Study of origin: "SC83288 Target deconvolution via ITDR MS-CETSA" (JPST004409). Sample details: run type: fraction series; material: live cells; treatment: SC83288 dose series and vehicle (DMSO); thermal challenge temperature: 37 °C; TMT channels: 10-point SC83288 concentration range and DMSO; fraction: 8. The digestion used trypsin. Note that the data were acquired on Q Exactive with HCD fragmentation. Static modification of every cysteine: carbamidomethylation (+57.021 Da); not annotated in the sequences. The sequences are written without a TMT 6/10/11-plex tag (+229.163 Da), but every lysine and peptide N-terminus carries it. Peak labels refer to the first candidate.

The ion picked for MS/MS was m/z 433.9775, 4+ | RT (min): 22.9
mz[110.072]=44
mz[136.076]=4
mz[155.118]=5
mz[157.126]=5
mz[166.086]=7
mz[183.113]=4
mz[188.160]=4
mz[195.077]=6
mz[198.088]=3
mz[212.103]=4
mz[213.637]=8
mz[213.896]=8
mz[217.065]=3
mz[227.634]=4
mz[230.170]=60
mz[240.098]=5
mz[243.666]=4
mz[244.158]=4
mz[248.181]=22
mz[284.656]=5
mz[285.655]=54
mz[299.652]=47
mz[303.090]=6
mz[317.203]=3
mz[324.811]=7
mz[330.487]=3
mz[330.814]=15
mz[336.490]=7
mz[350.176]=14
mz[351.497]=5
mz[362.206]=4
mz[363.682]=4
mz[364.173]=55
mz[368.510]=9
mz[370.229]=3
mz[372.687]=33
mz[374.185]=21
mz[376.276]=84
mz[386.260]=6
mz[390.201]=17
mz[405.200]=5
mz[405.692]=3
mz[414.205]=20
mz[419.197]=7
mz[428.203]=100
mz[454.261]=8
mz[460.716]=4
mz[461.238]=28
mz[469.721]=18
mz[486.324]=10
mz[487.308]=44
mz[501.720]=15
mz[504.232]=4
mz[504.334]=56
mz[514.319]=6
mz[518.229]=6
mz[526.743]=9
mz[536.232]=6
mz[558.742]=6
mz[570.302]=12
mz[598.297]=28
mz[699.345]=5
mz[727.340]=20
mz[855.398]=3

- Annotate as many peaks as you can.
  H immonium 110.07, intact tag 230.17, y2-NH3++ 244.16, y7++++ 284.66, b3++ 299.65, a1 362.21, b4++ 364.17, y1 376.28, b1 390.20, b5-H2O++ 419.20, b5++ 428.20, b2 461.24, y2-H2O 486.32, y2-NH3 487.31, b6++ 501.72, y2 504.33, b7++ 558.74, a3 570.30, b3 598.30, a4 699.35, b4 727.34, b5 855.40

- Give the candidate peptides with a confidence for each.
  CAHEQM(ox)NIQK
Estimated confidence: 0.99
Not ruled out: none in contention